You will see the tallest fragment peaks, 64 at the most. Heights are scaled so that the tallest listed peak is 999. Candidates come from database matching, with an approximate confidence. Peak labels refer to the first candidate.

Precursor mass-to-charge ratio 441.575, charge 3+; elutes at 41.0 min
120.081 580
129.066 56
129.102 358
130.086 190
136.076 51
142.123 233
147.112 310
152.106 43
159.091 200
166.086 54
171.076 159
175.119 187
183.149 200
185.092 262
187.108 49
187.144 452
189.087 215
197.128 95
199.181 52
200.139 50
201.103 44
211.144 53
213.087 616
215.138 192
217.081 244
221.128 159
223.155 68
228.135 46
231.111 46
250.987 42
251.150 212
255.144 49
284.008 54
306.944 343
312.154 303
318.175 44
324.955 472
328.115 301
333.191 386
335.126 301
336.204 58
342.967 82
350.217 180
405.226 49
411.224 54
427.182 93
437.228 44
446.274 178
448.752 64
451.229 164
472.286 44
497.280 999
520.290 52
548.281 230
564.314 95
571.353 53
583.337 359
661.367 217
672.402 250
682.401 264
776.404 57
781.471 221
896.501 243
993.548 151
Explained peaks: 147.112 is y1 +K; 333.191 is y2 +W; 446.274 is y3 +I; 583.337 is y4 +H; 682.401 is y5 +V; 781.471 is y6 +V; 896.501 is y7 +D; 448.752 is y7^2; 993.548 is y8 +P; 497.280 is y8^2; 215.138 is b2 +IT; 129.102 is y1-18; 130.086 is y1-17; 197.128 is b2-18; 312.154 is b3-18; 187.144 is a2; 328.115 is internal DPD; 336.204 is internal VVH; 350.217 is internal VHI; 411.224 is internal PDVV; 427.182 is internal DPDV; 437.228 is internal HIW; 451.229 is internal DVVH; 548.281 is internal PDVVH; 661.367 is internal PDVVHI; 159.091 is immonium W
Call: ITDPDVVHIWK [99%]
PTMs: none
Formula: C62H95N15O17
Backbone bonds with an ion: 9 of 10
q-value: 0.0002
Residues whose order the peaks leave open: I1-T2

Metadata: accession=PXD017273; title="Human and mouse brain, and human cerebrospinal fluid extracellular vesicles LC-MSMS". Species listed for the study: Homo sapiens and Mus musculus. Sample conditions: material: cerebrospinal fluid extracellular vesicles; extract: phosphatidylserine affinity capture (MagCapture), in-gel digestion. Enzyme: trypsin. Instrument = Q Exactive HF; fragmentation = HCD.